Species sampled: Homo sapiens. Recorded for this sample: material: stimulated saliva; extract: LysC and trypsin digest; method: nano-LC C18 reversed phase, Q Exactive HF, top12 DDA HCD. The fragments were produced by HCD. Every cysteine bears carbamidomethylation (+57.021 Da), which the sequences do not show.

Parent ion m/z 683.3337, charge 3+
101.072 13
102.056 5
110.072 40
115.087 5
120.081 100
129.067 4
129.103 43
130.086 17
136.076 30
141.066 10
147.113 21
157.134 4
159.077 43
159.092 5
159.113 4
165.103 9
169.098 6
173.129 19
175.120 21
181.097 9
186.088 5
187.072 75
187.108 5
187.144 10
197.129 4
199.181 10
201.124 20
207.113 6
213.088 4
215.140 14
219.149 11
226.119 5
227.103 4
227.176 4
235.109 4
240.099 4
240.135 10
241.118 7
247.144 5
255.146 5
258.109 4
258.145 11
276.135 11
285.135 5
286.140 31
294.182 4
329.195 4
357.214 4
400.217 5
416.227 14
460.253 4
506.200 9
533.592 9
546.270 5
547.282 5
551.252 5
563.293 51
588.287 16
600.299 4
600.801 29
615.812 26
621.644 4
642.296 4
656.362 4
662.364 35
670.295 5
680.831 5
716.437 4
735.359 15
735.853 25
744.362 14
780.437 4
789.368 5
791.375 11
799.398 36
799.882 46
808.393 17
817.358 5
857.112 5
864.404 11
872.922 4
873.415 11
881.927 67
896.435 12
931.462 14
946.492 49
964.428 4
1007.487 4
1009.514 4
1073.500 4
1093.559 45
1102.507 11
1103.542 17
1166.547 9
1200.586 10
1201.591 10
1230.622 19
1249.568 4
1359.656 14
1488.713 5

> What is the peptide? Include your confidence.
DAVFQQEHFFHVFSGPR, 99%

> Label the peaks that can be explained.
y1 +R = 175.120, y3 +GP = 329.195, y3 2+ = 165.103, y4 +S = 416.227, y5 +F = 563.293, y6 +V = 662.364, y7 2+ +H = 400.217, y8 +F = 946.492, y9 +F = 1093.559, y9 2+ = 547.282, y10 +H = 1230.622, y10 2+ = 615.812, y11 +E = 1359.656, y12 2+ +Q = 744.362, y13 2+ +Q = 808.393, y14 2+ +F = 881.927, y14 3+ = 588.287, y15 2+ +V = 931.462, b2 +DA = 187.072, b3 +V = 286.140, b9 = 1102.507, b10 +F = 1249.568, y2-NH3 = 255.146, y5-NH3 = 546.270, y12-H2O 2+ = 735.359, y12-NH3 2+ = 735.853, y13-NH3 2+ = 799.882, y14-H2O 2+ = 872.922, y14-NH3 2+ = 873.415, a2 = 159.077, a3 = 258.145, int. FS-CO = 207.113, int. VF-CO = 219.149, int. FS = 235.109, int. QE-H2O = 240.099, int. VF = 247.144, int. QE = 258.109, int. FQ = 276.135, int. HF = 285.135, imm(Q) = 101.072, imm(E) = 102.056, imm(H) = 110.072, imm(F) = 120.081